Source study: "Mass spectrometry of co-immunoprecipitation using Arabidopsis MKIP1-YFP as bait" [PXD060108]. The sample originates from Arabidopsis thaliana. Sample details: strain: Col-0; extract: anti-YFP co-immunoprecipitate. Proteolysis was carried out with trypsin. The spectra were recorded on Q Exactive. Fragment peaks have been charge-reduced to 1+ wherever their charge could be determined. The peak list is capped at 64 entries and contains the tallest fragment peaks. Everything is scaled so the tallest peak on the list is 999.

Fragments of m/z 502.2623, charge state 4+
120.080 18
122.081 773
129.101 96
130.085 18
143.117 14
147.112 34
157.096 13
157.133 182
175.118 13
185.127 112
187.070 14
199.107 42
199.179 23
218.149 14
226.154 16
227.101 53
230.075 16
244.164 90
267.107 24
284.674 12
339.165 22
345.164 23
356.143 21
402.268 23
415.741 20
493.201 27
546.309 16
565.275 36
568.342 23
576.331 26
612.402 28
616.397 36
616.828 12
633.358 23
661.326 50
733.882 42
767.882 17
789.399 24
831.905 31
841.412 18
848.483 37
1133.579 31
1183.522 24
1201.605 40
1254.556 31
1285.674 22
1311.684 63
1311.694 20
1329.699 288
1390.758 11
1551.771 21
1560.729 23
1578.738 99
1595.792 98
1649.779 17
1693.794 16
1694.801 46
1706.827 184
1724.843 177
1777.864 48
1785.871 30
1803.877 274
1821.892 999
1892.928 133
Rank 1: IAPEEHPVLLTEAPLNPK plus a calcium ion in place of two protons (+37.947 Da), site not determined
Certainty: 0.90
Could also be: n/a
Observed mass: 2005.020 Da
Peaks accounted for: {"129.101": "y1-H2O", "130.085": "y1-NH3", "147.112": "y1", "157.133": "a2", "185.127": "b2", "199.107": "internal-PE-CO", "226.154": "y2-H2O", "227.101": "internal-PE", "244.164": "y2", "267.107": "internal-EH", "284.674": "y5++", "339.165": "b6++", "356.143": "internal-PEE", "493.201": "internal-PEEH", "568.342": "y5", "616.828": "y11++", "733.882": "y13++", "789.399": "y14-H2O++", "1133.579": "y10", "1311.694": "y12-H2O", "1329.699": "y12", "1595.792": "y14", "1706.827": "y15-H2O", "1724.843": "y15", "1803.877": "y16-H2O", "1821.892": "y16", "1892.928": "y17"}